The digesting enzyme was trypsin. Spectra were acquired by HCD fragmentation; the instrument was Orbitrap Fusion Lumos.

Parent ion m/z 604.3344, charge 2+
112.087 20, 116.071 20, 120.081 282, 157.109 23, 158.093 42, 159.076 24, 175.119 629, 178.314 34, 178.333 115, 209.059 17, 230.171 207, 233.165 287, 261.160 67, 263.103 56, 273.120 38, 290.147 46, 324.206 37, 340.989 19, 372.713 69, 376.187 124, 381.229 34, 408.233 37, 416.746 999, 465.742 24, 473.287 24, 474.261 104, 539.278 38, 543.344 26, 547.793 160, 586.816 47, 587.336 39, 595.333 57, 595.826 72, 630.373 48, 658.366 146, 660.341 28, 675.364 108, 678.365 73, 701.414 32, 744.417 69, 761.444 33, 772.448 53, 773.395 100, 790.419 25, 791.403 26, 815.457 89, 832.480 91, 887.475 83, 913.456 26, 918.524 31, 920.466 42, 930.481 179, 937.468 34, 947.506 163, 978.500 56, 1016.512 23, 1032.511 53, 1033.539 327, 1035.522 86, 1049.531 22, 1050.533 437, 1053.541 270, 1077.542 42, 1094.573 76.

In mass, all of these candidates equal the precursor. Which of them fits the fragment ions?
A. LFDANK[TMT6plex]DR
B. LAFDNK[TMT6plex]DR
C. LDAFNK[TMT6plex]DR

Choice A (LFDANK[TMT6plex]DR). How many b and y ions does each candidate match? 14 for A, 8 for B and 8 for C.

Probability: 99%
Fragment assignments:
175.119 y_1
290.147 y_2
761.444 y_4
381.229 y_4^2
832.480 y_5
416.746 y_5^2
947.506 y_6
474.261 y_6^2
1094.573 y_7
547.793 y_7^2
261.160 b_2
376.187 b_3
918.524 b_6
1033.539 b_7
157.109 y_1-H2O
158.093 y_1-NH3
273.120 y_2-NH3
630.373 y_3-NH3
744.417 y_4-NH3
372.713 y_4-NH3^2
815.457 y_5-NH3
408.233 y_5-NH3^2
930.481 y_6-NH3
465.742 y_6-NH3^2
1077.542 y_7-NH3
539.278 y_7-NH3^2
1016.512 b_7-NH3
233.165 a_2
595.333 precursor-H2O^2
595.826 precursor-NH3^2
263.103 int FD
543.344 int ANK[TMT6plex]
587.336 int NK[TMT6plex]D
112.087 immonium R-NH3
120.081 immonium F
230.171 tag ion